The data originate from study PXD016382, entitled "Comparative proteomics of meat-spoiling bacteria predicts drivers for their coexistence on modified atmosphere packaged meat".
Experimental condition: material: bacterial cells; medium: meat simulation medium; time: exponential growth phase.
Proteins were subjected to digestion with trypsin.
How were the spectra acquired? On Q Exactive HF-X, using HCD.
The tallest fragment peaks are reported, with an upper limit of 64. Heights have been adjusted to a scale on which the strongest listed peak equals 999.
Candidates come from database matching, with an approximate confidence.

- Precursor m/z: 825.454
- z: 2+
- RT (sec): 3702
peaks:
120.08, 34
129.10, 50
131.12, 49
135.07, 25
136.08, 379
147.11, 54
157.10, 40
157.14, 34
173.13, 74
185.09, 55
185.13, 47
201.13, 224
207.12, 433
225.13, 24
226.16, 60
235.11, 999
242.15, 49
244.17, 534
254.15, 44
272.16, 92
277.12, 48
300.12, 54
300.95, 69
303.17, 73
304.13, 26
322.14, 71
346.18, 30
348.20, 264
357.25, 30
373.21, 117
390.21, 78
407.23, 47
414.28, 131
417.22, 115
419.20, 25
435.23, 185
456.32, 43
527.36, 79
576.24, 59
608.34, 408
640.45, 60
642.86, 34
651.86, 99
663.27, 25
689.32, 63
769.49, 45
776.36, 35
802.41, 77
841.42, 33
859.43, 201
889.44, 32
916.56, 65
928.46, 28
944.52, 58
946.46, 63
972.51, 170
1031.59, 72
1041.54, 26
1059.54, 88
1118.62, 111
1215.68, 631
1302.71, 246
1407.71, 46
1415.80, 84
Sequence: YALSPSDFELLGIPK (confident, 99%)
Modifications: none | Share of listed intensity explained: 81% | Bonds covered: 13 of 14 | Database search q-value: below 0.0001 | Residues the ladder does not order: Y1-A2
Annotation: y1 +K (147.11); y2 +P (244.17); y3 +I (357.25); y4 +G (414.28); y5 +L (527.36); y6 +L (640.45); y7 +E (769.49); y8 +F (916.56); y9 +D (1031.59); y10 +S (1118.62); y11 +P (1215.68); y11++ (608.34); y12 +S (1302.71); y12++ (651.86); y13 +L (1415.80); b2 +YA (235.11); b3 +L (348.20); b4 +S (435.23); y1-H2O (129.10); y2-H2O (226.16); y12-H2O++ (642.86); b4-H2O (417.22); a2 (207.12); a4 (407.23); int SP-CO (157.10); int AL-CO (157.14); int LS-CO (173.13); int SP (185.09); int AL (185.13); int LS (201.13); int ALS-H2O (254.15); int ALS (272.16); int FE (277.12); int PSD (300.12); int FEL (390.21); int PSDFE (576.24); int PSDFEL (689.32); immonium F (120.08); immonium Y (136.08)